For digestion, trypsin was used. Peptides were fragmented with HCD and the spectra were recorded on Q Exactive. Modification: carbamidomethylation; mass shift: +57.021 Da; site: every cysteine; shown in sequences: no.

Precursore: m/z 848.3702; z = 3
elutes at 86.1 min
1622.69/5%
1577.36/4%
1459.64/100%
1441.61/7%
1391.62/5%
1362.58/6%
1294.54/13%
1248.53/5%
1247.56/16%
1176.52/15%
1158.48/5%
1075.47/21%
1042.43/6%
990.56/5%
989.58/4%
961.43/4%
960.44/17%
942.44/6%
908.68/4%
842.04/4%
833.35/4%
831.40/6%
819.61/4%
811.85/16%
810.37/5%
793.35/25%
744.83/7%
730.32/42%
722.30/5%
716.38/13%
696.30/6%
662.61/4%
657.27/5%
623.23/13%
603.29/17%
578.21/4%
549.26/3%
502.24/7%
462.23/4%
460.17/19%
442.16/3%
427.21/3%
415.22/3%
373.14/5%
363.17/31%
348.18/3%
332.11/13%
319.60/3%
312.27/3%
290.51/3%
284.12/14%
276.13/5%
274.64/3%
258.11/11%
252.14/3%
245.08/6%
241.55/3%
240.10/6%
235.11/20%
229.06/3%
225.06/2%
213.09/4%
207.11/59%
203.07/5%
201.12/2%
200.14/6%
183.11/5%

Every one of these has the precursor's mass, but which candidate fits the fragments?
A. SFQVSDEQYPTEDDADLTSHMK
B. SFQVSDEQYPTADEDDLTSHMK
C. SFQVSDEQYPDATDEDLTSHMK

C, i.e. SFQVSDEQYPDATDEDLTSHMK.

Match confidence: almost certain
What each peak is:
* 203.07 = int. SD
* 207.11 = a(2)
* 213.09 = int. PD
* 235.11 = b(2)
* 240.10 = int. EQ-H2O
* 245.08 = int. DE
* 258.11 = int. EQ
* 276.13 = int. FQ
* 284.12 = int. PDA
* 332.11 = int. SDE
* 363.17 = b(3)
* 373.14 = int. DEQ
* 415.22 = y(3)
* 460.17 = int. SDEQ
* 462.23 = b(4)
* 502.24 = y(4)
* 549.26 = b(5)
* 603.29 = y(5)
* 716.38 = y(6)
* 730.32 = y(13)^2+
* 793.35 = b(7)
* 811.85 = y(14)^2+
* 831.40 = y(7)
* 942.44 = y(8)-H2O
* 960.44 = y(8)
* 1075.47 = y(9)
* 1176.52 = y(10)
* 1247.56 = y(11)
* 1362.58 = y(12)
* 1441.61 = y(13)-H2O
* 1459.64 = y(13)
* 1622.69 = y(14)